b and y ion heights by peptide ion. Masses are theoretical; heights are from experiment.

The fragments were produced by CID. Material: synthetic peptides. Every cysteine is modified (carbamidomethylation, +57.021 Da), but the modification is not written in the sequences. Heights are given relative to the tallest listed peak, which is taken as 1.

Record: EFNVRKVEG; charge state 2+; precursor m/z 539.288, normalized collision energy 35
205.082 = 0.05 "y2"
216.626 = 0.01 "y4++"
277.118 = 0.04 "b2"
304.150 = 0.07 "y3"
344.211 = 0.03 "y6++"
391.161 = 0.03 "b3"
401.233 = 0.15 "y7++"
432.245 = 0.05 "y4"
437.251 = 0.24 "b7++"
474.767 = 1.00 "y8++"
490.230 = 0.06 "b4"
501.772 = 0.49 "b8++"
588.346 = 0.16 "y5"
646.331 = 0.09 "b5"
687.415 = 0.06 "y6"
774.426 = 0.11 "b6"
801.458 = 0.14 "y7"
873.494 = 0.13 "b7"
948.526 = 0.03 "y8"

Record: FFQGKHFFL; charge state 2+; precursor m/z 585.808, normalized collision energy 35
279.170 = 0.15 "y2"
295.144 = 0.22 "b2"
346.200 = 0.01 "y5++"
373.193 = 0.04 "b6++"
423.203 = 0.08 "b3"
426.239 = 0.03 "y3"
438.740 = 0.23 "y7++"
446.727 = 0.18 "b7++"
480.224 = 0.06 "b4"
512.274 = 0.13 "y8++"
520.261 = 1.00 "b8++"
563.298 = 0.24 "y4"
608.319 = 0.02 "b5"
691.393 = 0.03 "y5"
745.378 = 0.13 "b6"
748.414 = 0.33 "y6"
876.473 = 0.18 "y7"
892.446 = 0.28 "b7"
1039.515 = 0.01 "b8"

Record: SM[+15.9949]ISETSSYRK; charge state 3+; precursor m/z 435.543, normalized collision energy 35
235.075 = 0.10 "b2"
277.158 = 0.01 "y4++"
303.214 = 0.02 "y2"
320.674 = 0.02 "y5++"
348.159 = 0.04 "b3"
371.198 = 0.07 "y6++"
466.277 = 0.02 "y3"
479.235 = 0.23 "y8++"
535.777 = 1.00 "y9++"
553.309 = 0.04 "y4"
564.233 = 0.01 "b5"
579.758 = 0.02 "b10++"
609.295 = 0.07 "y10++"
640.341 = 0.01 "y5"

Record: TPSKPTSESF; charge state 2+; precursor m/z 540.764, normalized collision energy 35
166.086 = 0.18 "y1"
199.108 = 0.26 "b2"
253.118 = 0.51 "y2"
286.140 = 0.05 "b3"
350.187 = 0.03 "b7++"
382.161 = 0.06 "y3"
398.198 = 0.07 "y7++"
414.235 = 0.36 "b4"
441.714 = 0.07 "y8++"
458.225 = 0.93 "b9++"
469.193 = 0.10 "y4"
490.240 = 0.95 "y9++"
511.287 = 0.08 "b5"
570.241 = 0.02 "y5"
612.335 = 0.15 "b6"
667.293 = 0.50 "y6"
699.367 = 0.19 "b7"
795.388 = 0.09 "y7"
828.410 = 1.00 "b8"
882.420 = 0.67 "y8"
915.442 = 0.51 "b9"
979.473 = 0.05 "y9"

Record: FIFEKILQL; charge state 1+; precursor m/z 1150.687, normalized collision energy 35
408.228 = 0.03 "b3"
537.271 = 0.13 "b4"
614.424 = 0.05 "y5"
665.366 = 0.20 "b5"
743.466 = 0.06 "y6"
778.450 = 0.87 "b6"
890.535 = 0.10 "y7"
891.534 = 0.90 "b7"
1019.592 = 1.00 "b8"